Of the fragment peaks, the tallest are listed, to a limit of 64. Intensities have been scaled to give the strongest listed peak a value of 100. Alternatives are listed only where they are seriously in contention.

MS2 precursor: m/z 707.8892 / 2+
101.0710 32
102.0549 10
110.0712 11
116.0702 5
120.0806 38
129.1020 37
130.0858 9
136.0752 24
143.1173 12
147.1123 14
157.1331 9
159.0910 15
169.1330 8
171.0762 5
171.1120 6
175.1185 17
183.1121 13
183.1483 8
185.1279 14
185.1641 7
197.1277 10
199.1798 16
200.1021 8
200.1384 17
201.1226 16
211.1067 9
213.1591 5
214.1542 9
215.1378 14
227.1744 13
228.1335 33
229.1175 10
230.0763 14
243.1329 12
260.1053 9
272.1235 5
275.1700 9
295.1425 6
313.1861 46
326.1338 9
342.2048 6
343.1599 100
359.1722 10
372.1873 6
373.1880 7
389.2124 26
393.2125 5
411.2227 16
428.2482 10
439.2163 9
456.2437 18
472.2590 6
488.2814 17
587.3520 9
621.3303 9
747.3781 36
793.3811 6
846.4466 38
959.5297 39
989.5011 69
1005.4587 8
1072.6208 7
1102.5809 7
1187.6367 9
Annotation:
  147.1123 y1 +K
  275.1700 y3 +GA
  389.2124 y4 +N
  488.2814 y5 +V
  587.3520 y6 +V
  747.3781 y7 +C[+57.0215]
  846.4466 y8 +V
  959.5297 y9 +L
  1072.6208 y10 +I
  1187.6367 y11 +D
  228.1335 b2 +LN
  343.1599 b3 +D
  456.2437 b4 +I
  129.1020 y1-H2O
  130.0858 y1-NH3
  201.1226 y2-NH3
  372.1873 y4-NH3
  211.1067 b2-NH3
  326.1338 b3-NH3
  439.2163 b4-NH3
  200.1384 a2
  428.2482 a4
  185.1641 internal LV-CO
  199.1798 internal IL-CO
  213.1591 internal LV
  227.1744 internal IL
  229.1175 internal DI
  230.0763 internal ND
  260.1053 internal VC[+57.0215]
  359.1722 internal VC[+57.0215]V
  373.1880 internal LVC[+57.0215]
  472.2590 internal LVC[+57.0215]V
Best candidate: LNDILVC[+57.0215]VVNGAK 99%
Chemical formula: C61H107N17O19S
Intensity explained: 55%
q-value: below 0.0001
Taxon: Phaeodactylum tricornutum
Neutral mass: 1413.764 Da
Another precursor seems to contribute: IAQIPVGDEFLGR, 2+, precursor 707.89. Ions: y1 175.1185, b2 185.1279, b3 313.1861, y5 621.3303, y7 793.3811, y9 989.5011, y10 1102.5809

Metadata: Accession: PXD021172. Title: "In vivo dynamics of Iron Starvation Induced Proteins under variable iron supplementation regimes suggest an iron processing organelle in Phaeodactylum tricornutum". The sample is from Phaeodactylum tricornutum. Sample details: material: cells. Digestion protease: trypsin. Instrument for these spectra: Q Exactive Plus.